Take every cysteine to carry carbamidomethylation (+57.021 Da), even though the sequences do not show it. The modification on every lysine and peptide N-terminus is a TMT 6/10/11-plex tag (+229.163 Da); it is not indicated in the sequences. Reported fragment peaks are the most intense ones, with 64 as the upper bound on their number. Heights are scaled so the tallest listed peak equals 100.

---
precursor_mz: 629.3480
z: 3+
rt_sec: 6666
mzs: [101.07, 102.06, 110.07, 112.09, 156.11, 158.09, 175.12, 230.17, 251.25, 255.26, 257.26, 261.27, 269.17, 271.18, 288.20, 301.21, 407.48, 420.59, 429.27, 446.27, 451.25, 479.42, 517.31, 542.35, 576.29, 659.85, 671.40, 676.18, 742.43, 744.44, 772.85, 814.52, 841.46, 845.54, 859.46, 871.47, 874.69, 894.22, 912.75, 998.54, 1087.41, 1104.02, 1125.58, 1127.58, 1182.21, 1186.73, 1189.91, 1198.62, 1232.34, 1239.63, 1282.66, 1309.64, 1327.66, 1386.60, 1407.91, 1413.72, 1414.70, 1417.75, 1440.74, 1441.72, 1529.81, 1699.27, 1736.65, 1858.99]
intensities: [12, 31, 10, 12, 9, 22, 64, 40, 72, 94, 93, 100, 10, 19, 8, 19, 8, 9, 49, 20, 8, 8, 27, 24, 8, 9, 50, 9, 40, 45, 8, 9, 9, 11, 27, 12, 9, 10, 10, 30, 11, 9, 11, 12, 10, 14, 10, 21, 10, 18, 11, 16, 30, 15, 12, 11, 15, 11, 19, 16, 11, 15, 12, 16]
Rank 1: AQLEAERDNLASALR
Match confidence: high
Calculated mass: 1885.0220 Da; Explained intensity: 47%; Bonds covered: 12 of 14; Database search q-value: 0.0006; Precursor neutral mass: 1885.022 Da; Order not shown by the fragments: N9-L10, S12-A13
Peak identities: y1+ at 175.12, b4+ at 671.40, b2+ at 429.27, y7+ at 744.44, tag ion at 230.17, b5+ at 742.43, E immonium at 102.06, y9-NH3+ at 998.54, y12-NH3+ at 1327.66, y8+ at 859.46, y5+ at 517.31, b3+ at 542.35, y1-NH3+ at 158.09, y11-NH3+ at 1198.62, y4+ at 446.27, b1+ at 301.21, y2-NH3+ at 271.18, b9-NH3+ at 1239.63, Q immonium at 101.07, b6+ at 871.47, R-NH3 immonium at 112.09, y10-NH3+ at 1127.58, b8-NH3+ at 1125.58, y8-H2O+ at 841.46, y2+ at 288.20

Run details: The sample comes from Mytilus galloprovincialis. Protease: trypsin. Instrument | LTQ Orbitrap Elite.